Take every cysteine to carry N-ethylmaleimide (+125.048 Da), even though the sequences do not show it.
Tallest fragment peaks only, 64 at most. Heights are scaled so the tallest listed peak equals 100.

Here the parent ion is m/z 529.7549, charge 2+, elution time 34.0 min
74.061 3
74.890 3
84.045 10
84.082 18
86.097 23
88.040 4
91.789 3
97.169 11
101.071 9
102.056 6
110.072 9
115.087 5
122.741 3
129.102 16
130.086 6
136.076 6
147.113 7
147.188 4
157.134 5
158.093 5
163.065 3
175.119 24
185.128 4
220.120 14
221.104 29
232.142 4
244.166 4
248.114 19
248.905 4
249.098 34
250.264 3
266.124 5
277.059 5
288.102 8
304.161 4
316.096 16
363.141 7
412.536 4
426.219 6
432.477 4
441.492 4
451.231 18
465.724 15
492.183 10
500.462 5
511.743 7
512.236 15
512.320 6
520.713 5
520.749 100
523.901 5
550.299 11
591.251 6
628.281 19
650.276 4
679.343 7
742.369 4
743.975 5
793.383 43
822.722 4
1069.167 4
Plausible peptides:
- QHNEVFER: confident, 99%
Theoretical neutral mass: 1057.4941 Da
Precursor mass error: +1.1 ppm
Bond coverage: 7 of 7
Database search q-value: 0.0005
Source protein: Serine/threonine-protein kinase Genghis Khan (gek, Q9W1B0)
Protein positions: 498-505
Protein's organism: Drosophila melanogaster
Observed mass: 1057.495 Da
Ions assigned:
- E-H2O immonium, 84.045
- a1, 101.071
- E immonium, 102.056
- H immonium, 110.072
- y1-NH3, 158.093
- y1, 175.119
- b2-H2O, 248.114
- b2-NH3, 249.098
- b2, 266.124
- y2, 304.161
- b3-NH3, 363.141
- y3, 451.231
- y7++, 465.724
- b4-NH3, 492.183
- parent-H2O++, 520.749
- y4, 550.299
- b5-NH3, 591.251
- y5, 679.343
- y6, 793.383

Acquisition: The sample under study is from Drosophila melanogaster. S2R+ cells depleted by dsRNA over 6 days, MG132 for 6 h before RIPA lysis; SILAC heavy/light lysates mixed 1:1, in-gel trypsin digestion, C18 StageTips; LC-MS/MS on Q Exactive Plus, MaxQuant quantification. Recorded for this sample: strain: S2R+; material: cells; genotype: control knockdown (lacZ dsRNA). Proteolytic enzyme: trypsin. Precursors were fragmented using HCD; instrument: Q Exactive Plus.